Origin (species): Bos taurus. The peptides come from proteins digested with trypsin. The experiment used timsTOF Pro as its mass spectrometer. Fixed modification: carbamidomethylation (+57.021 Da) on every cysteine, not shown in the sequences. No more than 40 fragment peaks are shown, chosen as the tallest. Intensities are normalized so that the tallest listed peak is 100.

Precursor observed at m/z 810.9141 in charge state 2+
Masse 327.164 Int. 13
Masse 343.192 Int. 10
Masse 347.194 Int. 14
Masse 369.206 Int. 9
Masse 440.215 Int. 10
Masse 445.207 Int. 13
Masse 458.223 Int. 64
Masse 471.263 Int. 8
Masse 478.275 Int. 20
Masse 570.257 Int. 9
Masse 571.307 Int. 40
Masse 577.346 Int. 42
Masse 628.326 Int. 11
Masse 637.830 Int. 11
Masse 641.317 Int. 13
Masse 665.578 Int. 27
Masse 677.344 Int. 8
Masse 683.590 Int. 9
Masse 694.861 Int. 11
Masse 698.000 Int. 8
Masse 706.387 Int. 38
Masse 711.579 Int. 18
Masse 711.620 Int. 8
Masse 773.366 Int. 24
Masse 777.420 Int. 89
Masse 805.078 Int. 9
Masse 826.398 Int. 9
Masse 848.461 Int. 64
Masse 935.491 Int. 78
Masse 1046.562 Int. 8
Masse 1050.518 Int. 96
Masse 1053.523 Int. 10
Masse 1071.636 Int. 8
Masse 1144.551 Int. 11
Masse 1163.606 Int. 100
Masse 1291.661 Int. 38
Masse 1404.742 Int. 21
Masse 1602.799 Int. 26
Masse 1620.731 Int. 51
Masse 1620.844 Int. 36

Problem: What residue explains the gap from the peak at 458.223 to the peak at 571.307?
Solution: The gap is 113.084, which matches leucine or isoleucine (L/I), residue mass 113.084.

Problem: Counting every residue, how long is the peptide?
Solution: Length: 15 residues.

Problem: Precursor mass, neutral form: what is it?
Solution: It is 1619.814 Da, since (m/z − 1.00728) × 2 gives that value.

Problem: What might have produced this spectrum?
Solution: DTLQLDSAAEVGFVR (99%)

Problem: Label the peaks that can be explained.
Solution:
ion	m/z
y4+	478.28
y5+	577.35
y6+	706.39
y7+	777.42
y8+	848.46
y9+	935.49
y10+	1050.52
y11+	1163.61
y12+	1291.66
y13+	1404.74
b4+	458.22
b5+	571.31
b7+	773.37
b4-H2O+	440.22
b8-H2O+	826.40

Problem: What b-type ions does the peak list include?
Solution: b4, b5 and b7.

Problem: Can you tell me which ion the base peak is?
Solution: At m/z 1163.606 the ion is y11+, which denotes the last 11 residues (LDSAAEVGFVR), charge 1+.

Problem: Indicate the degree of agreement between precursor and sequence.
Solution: Calculated m/z: 810.9150; error: -1.1 ppm.